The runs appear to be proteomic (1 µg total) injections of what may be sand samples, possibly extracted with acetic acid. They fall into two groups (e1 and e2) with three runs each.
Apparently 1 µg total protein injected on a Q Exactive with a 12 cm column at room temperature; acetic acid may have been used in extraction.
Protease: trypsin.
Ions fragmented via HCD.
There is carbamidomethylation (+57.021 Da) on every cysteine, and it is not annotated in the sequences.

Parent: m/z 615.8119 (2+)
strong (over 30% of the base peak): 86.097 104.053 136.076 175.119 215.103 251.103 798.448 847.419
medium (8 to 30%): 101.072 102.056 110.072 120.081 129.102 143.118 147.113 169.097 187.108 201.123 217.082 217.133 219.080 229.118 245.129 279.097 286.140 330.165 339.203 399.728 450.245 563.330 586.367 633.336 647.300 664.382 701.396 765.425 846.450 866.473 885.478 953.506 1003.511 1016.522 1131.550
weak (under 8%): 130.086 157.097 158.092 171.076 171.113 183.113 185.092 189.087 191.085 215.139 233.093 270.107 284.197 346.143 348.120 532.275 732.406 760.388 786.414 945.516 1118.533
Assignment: VDMSPDGLQIR
Posterior probability: 99%
Not ruled out: none close
Mods: none
Error: +1.5 ppm
Cleavages seen: 7 of 10
Measured neutral mass: 1229.609 Da
Residues whose order the peaks leave open: G7-I10
Interpreted peaks: {"86.097": "imm(L/I)", "101.072": "imm(Q)", "104.053": "imm(M)", "158.092": "y1-NH3", "175.119": "y1", "187.108": "a2", "215.103": "b2", "270.107": "internal-PDG", "346.143": "b3", "399.728": "y7++", "586.367": "y5", "701.396": "y6", "798.448": "y7", "885.478": "y8", "1016.522": "y9", "1131.550": "y10"}
Probably co-isolated: LDGVSLDEVER/2 at m/z 616.31, with b2 229.118, b3 286.140, y4 532.275, y5 647.300, y6 760.388, y7 847.419, y9 1003.511, y10 1118.533